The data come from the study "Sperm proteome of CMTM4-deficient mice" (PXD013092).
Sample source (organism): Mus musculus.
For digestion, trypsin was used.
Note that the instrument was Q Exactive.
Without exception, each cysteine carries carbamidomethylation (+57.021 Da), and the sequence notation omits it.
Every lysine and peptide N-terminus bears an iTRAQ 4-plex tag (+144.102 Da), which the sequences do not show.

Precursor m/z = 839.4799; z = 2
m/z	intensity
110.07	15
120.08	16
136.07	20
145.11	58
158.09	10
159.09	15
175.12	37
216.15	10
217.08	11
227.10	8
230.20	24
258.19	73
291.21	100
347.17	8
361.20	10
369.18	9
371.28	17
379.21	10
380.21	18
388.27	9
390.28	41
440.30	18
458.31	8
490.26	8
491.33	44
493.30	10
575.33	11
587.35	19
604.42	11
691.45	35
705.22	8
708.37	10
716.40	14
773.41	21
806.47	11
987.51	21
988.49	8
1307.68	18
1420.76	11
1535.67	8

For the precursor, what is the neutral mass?
Evaluating 2 × (m/z − 1.00728) gives 1676.945 Da.

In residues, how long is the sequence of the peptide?
13 amino acid residues.

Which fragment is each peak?
145.11 tag ion, 217.08 int. SE, 230.20 a1, 258.19 b1, 291.21 y1, 371.28 b2, 390.28 y2, 440.30 b3-H2O, 458.31 b3, 491.33 y3, 587.35 b4, 604.42 y4, 691.45 y5, 716.40 b5, 773.41 b6, 806.47 y6, 987.51 b8, 1307.68 y11, 1420.76 y12

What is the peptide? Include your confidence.
LISEEGVDSLTVK, high, 99%